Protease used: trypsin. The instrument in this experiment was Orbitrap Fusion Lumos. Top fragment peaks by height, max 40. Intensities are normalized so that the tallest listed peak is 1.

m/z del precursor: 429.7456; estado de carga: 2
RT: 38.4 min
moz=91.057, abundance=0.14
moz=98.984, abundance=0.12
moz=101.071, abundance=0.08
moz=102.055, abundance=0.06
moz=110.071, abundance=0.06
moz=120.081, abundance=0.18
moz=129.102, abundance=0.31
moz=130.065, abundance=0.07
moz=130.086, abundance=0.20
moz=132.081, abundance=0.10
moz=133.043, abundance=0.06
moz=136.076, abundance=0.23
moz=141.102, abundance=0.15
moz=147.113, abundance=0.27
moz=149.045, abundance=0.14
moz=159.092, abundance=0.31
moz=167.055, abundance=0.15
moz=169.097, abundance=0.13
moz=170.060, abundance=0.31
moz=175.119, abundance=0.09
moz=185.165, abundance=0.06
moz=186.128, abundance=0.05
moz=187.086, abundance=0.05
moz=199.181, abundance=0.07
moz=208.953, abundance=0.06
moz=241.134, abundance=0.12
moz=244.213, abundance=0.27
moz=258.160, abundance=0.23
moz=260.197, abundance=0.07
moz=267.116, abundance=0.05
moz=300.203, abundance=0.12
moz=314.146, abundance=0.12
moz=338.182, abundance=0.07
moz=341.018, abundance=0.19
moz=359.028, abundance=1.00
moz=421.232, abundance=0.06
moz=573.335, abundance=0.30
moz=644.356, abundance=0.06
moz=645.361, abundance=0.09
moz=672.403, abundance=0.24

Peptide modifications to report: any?
No modifications to list.

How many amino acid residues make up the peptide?
Residue count: 7.

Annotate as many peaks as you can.
147.113 y1 +K, 260.197 y2 +I, 573.335 y5 +ANQ, 672.403 y6 +V, 129.102 y1-18, 130.086 y1-17, 258.160 a2, 421.232 prec-17(2+), 314.146 int(ANQ), 101.071 Imm-Q, 159.092 Imm-W

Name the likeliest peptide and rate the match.
WVANQIK
Estimated confidence: 0.99

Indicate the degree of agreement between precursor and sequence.
Theoretical m/z 429.7452; mass error +0.8 ppm.

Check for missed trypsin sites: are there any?
No missed sites.

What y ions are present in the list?
y1, y2, y5 and y6.